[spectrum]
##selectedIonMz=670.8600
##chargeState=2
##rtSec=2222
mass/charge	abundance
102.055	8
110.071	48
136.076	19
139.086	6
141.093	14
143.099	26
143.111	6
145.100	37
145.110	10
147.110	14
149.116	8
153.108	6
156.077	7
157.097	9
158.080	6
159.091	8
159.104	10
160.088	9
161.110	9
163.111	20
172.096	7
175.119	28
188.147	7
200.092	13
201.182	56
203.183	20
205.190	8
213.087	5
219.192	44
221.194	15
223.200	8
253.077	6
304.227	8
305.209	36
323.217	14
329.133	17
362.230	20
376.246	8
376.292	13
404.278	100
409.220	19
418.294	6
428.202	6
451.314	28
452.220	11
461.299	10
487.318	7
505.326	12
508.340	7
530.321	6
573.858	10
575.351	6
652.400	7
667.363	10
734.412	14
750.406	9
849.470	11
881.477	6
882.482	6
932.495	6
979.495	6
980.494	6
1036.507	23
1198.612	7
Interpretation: (itraq8)-GVNIEDFSR - 90%
Mods: an iTRAQ 8-plex tag on the N-terminus
Chemical formula: C51[13C]7H93N16[15N]O19
Explained intensity: 11%
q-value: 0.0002
Order not shown by the fragments: I4-D6, F7-S8
Peak annotations:
ion	m/z
immonium E	102.06
y1	175.12
b1	362.23
y3	409.22
b2	461.30
b3	575.35
b6	932.50
y8	979.50
y8+i	980.49

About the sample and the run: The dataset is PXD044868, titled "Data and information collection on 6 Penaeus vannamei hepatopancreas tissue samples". Origin (species): Penaeus vannamei. Sample conditions: material: hepatopancreas; treatment: white spot syndrome virus infection; time: 12 h post infection. Proteins were subjected to digestion with trypsin. The mass spectrometer was Q Exactive HF.